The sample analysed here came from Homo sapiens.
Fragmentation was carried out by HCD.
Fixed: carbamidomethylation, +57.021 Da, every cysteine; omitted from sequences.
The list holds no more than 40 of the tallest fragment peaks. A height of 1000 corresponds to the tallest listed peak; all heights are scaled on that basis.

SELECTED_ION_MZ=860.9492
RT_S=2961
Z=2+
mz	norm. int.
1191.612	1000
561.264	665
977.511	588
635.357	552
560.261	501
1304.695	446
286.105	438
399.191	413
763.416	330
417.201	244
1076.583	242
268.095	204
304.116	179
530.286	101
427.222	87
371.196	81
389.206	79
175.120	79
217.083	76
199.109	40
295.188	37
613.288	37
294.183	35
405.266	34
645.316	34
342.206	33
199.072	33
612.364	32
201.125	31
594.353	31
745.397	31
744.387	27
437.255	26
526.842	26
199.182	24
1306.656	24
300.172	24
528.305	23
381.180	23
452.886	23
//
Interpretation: DTSLIDVDVQPTYVR (99%)
PTMs: none; Molecular formula: C75H121N19O27; Calculated mass: 1719.8679 Da; Precursor mass error: +9.2 ppm; Protein match: Dynein axonemal assembly factor 11 (DNAAF11, Q86X45); Residues: 328-342; Neutral mass: 1719.884 Da; Order taken from the database: D1-T2, D8-V9, P11-T12, Y13-V14
Annotated peaks: y1 = 175.120; b2-H2O = 199.072; internal-PT = 199.109; internal-SL = 201.125; b2 = 217.083; b3-H2O = 286.105; b3 = 304.116; internal-LID = 342.206; a4 = 389.206; b4-H2O = 399.191; b4 = 417.201; y3 = 437.255; b5 = 530.286; y5 = 635.357; b6 = 645.316; b7 = 744.387; y6 = 763.416; y8 = 977.511; y9 = 1076.583; y10 = 1191.612; y11 = 1304.695